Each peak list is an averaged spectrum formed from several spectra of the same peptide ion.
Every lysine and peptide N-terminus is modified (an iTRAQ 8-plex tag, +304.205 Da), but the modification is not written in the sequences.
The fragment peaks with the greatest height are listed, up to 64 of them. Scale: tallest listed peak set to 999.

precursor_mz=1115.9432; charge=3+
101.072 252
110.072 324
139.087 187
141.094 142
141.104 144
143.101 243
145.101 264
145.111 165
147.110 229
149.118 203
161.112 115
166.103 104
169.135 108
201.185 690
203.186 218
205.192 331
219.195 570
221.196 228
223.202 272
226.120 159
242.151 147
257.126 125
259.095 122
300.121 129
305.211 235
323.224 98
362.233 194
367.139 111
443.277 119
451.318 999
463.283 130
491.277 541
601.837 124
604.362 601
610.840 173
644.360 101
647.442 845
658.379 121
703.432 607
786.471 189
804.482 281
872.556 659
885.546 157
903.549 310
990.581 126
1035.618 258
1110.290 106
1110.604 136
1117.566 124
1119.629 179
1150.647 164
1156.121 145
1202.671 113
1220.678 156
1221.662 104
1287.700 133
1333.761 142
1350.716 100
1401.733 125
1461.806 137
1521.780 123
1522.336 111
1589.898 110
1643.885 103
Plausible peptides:
#1 GELVTVSETLQQILENHDYPQPVK - 99%
Share of listed intensity explained: 61%; From protein: 33 kDa chaperonin (hslO, P0A6Y5); Protein positions: 19-42; Order not shown by the fragments: L14-E15, P20-Q21, P22-V23
Fragment ions: 101.072 Imm-Q, 110.072 Imm-H, 226.120 internal PQ, 242.151 internal LQ, 257.126 internal QQ, 305.211 cleaved tag, 362.233 b1, 367.139 internal NHD, 451.318 y1, 463.283 a2, 491.277 b2, 604.362 b3, 644.360 y8²⁺, 647.442 y3, 703.432 b4, 786.471 b5-H2O, 804.482 b5, 872.556 y5, 885.546 b6-H2O, 903.549 b6, 990.581 b7, 1035.618 y6, 1110.290 prec-NH3³⁺, 1119.629 b8, 1150.647 y7, 1156.121 b18²⁺, 1202.671 b9-H2O, 1220.678 b9, 1221.662 b9 isotope, 1287.700 y8, 1333.761 b10, 1401.733 y9, 1461.806 b11, 1589.898 b12, 1643.885 y11

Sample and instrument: The sample under study is from Escherichia coli. How were the ions fragmented? By HCD.